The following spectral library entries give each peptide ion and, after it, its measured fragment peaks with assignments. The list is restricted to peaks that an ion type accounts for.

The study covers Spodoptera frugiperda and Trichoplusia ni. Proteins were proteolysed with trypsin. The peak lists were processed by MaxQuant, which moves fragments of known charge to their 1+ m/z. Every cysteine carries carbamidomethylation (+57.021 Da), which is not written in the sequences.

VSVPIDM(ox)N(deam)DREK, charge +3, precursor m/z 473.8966
129.103	13	y1-H2O+
159.113	15	a2+
169.097	7	b2-H2O+
187.109	9	b2+
268.165	6	b3-H2O+
326.170	7	int PID
547.285	14	y4+
662.309	8	y5+
809.344	7	y6+
860.373	15	y7-CH4SO+
924.375	30	y7+
1037.460	12	y8+
1070.512	29	y9-CH4SO+
1116.507	12	y9-H2O+
1134.511	100	y9+
Estimated probability: 98%

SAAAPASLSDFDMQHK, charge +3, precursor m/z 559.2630
120.081	5	imm F
131.082	41	a2+
141.103	22	int AP-CO
147.113	4	y1+
159.077	44	b2+
169.097	31	int AP
230.114	52	b3+
238.120	6	int PAS-H2O
256.129	21	int PAS
284.172	11	y2+
301.150	8	b4+
369.213	5	int PASL
543.272	10	y4+
571.272	5	int PASLSD
604.277	6	y10++
639.796	7	y11++
658.299	12	y5+
679.315	9	y12-H2O++
679.810	9	y12-NH3++
723.834	5	y13++
805.365	15	y6+
920.390	15	y7+
1007.425	62	y8+
1120.515	19	y9+
1207.543	47	y10+
1278.582	25	y11+
1375.634	100	y12+
Estimated probability: 99%

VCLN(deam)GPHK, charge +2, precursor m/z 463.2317
133.043	5	imm C(cam)
147.113	5	y1+
232.112	26	a2+
260.106	47	b2+
284.172	14	y2+
292.141	6	int GPH
381.225	15	y3+
389.150	5	int CLN(deam)
407.169	6	int N(deam)GPH
420.234	5	y4-H2O+
438.246	80	y4+
553.273	92	y5+
666.357	100	y6+
809.361	5	y7-NH3+
826.390	13	y7+
Estimated probability: 99%